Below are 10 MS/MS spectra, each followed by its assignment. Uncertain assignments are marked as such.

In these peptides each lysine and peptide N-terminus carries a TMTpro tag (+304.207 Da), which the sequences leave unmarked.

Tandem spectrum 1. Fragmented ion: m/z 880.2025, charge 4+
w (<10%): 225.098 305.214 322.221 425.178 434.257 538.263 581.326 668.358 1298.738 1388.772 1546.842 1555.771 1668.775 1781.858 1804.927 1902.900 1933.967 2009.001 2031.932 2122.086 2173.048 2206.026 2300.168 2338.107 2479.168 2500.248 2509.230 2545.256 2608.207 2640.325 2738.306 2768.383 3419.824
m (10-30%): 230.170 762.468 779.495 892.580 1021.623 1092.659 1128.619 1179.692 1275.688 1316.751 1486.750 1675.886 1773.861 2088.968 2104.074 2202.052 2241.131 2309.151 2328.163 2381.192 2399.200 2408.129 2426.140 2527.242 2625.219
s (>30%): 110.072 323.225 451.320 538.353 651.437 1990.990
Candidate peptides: no reliable match

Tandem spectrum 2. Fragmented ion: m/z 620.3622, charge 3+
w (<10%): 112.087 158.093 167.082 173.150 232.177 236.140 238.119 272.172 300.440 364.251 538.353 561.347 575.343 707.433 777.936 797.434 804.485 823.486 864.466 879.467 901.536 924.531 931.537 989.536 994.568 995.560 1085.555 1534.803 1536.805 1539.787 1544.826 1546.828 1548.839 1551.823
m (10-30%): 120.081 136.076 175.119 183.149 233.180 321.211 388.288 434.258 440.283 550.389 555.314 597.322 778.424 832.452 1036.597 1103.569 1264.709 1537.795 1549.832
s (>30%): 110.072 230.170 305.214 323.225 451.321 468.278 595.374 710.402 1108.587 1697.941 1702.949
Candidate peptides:
1) EYLLTQDQLK, leaning
Annotated peaks:
mz,ion
451.32,y1
710.40,b3
305.21,tag ion
468.28,y5^2
1036.60,y6
597.32,b2
434.26,b1
136.08,imm. Y
924.53,b5
575.34,y7^2
823.49,b4

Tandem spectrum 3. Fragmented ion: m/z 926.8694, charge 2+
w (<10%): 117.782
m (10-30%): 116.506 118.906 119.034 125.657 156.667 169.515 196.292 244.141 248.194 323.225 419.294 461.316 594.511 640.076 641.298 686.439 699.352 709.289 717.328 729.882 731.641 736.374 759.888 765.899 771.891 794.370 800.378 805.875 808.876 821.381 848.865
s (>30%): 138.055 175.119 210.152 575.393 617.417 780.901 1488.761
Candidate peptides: unknown

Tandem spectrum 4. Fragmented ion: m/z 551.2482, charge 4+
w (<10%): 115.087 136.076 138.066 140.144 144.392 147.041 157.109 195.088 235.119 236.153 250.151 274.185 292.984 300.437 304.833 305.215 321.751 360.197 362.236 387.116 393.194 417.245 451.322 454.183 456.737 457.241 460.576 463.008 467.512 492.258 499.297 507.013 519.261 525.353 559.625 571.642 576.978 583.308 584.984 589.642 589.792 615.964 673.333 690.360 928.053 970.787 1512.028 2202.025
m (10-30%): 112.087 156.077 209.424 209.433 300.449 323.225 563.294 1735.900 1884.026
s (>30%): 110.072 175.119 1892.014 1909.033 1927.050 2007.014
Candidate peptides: none found

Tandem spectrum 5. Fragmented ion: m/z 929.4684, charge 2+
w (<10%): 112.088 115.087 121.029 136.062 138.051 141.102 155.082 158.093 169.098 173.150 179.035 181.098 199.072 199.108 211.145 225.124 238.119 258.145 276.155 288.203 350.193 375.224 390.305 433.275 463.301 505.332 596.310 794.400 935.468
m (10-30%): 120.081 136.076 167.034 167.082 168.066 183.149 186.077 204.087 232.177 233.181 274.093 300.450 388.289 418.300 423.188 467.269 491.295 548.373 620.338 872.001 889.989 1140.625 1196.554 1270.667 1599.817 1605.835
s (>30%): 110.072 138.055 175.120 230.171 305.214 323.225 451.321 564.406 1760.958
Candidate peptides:
1) WESSAS(+79.97)FDLK, tentative
2) WES(+79.97)SASFDLK, doubtful
3) WESS(+79.97)ASFDLK, doubtful
Same sequence; the site is what is uncertain.
Annotated peaks (top candidate):
mz,ion
451.32,y1
305.21,tag ion
564.41,y2
120.08,imm. F
1196.55,b8-98
620.34,b2
491.30,b1
1140.63,y8-98
463.30,a1
794.40,b4

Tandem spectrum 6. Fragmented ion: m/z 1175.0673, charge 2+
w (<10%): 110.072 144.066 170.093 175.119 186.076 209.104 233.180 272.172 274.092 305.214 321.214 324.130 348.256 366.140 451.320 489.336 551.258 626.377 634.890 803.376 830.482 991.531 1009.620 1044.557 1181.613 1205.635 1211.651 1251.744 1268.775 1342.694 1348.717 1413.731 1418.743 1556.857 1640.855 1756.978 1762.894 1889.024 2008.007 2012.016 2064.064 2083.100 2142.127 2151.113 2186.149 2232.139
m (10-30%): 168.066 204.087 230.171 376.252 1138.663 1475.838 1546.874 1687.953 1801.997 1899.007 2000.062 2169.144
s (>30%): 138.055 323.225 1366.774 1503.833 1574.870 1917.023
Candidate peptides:
1) ASPM(+15.99)GS(+79.97)PHRASPM(+15.99)RTPPR, tentative
2) AS(+79.97)PM(+15.99)GSPHRASPM(+15.99)RTPPR, doubtful
Same sequence; the site is what is uncertain.
Annotated peaks (top candidate):
mz,ion
376.25,b1
110.07,imm. H
272.17,y2
305.21,tag ion
348.26,a1
1418.74,y12
626.38,y5
175.12,y1

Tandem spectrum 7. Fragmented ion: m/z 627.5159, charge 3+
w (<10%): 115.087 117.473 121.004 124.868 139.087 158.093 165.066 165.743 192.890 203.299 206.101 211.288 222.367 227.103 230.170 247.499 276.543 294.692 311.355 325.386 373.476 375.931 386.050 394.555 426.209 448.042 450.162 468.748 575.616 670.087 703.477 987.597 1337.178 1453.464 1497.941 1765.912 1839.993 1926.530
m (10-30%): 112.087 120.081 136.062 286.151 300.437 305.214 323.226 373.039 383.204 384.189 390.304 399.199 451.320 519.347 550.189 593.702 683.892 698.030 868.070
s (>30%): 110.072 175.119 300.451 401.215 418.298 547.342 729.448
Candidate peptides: none found

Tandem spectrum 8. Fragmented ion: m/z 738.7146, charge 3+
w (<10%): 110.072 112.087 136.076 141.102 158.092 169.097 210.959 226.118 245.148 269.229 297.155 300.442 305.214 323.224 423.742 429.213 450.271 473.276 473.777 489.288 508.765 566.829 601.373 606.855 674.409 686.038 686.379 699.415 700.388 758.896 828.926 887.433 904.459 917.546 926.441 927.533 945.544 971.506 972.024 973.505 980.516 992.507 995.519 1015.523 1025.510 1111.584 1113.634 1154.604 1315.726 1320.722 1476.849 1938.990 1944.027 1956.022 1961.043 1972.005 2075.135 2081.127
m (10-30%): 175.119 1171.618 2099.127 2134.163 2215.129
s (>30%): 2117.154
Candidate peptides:
1) RAS(+79.97)SASVPAVGASAEGTRR, tentative
2) RASS(+79.97)ASVPAVGASAEGTRR, doubtful
Same sequence; the site is what is uncertain.
Protein match: Pantothenate kinase 2, mitochondrial (PANK2, Q9BZ23)
Species: Homo sapiens
Annotated peaks (top candidate):
mz,ion
175.12,y1
1171.62,y12
1025.51,b7-18
904.46,y9
926.44,b6-18
1113.63,b9-98
945.54,b7-98
112.09,imm. R-17
887.43,y9-17
601.37,b3-98
473.28,b7-98^2
305.21,tag ion
429.21,b5^2
489.29,y4
423.74,b6-98^2
245.15,y4^2
606.86,b10-98^2
158.09,y1-17

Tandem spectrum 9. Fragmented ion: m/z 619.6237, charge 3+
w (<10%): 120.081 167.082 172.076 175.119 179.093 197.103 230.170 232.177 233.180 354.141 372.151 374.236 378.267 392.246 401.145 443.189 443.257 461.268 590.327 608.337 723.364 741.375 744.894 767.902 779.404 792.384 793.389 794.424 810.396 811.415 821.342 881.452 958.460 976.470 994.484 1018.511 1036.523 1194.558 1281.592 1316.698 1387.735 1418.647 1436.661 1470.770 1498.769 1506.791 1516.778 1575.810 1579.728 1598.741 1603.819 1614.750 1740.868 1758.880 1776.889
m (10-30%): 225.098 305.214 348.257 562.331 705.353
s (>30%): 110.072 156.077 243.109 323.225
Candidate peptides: unidentified

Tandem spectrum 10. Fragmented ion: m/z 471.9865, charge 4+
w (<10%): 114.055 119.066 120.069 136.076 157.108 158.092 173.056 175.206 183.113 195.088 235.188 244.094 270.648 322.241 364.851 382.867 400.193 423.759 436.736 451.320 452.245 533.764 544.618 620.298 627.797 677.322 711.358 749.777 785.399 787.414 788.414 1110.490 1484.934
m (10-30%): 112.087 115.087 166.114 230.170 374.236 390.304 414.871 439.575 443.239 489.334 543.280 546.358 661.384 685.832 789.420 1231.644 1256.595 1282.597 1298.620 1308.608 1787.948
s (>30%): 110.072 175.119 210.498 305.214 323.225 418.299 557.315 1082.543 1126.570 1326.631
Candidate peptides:
1) LAGDGGERTS(+79.97)PERR, fairly confident
2) LAGDGGERT(+79.97)SPERR, doubtful
Same sequence; the site is what is uncertain.
Bond coverage: 7 of 13
Protein match: Unconventional myosin-XVIIIb (MYO18B, Q8IUG5)
Species: Homo sapiens
Annotated peaks (top candidate):
mz,ion
175.12,y1
418.30,b1
557.32,y4
305.21,tag ion
1126.57,y10-98
661.38,b4
390.30,a1
1298.62,y12-98
112.09,imm. R-17
166.11,y2^2
546.36,b3
443.24,y3-17
489.33,b2
158.09,y1-17
157.11,y1-18
270.65,y4-17^2
400.19,internal GGER
244.09,internal AGD

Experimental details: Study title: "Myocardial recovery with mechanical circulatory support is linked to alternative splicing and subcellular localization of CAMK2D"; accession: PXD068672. Species: Homo sapiens. The study looks for molecular signatures of myocardial recovery after left ventricular assist device (LVAD) support in heart failure. Paired pre- and post-LVAD left ventricular samples from responders and non-responders, plus non-failing control hearts, were profiled by TMTpro quantitative proteomics and phosphoproteomics. Enzymatic digestion was performed using trypsin. Run on Q Exactive HF-X. Note that fragments of known charge are reported as if singly charged.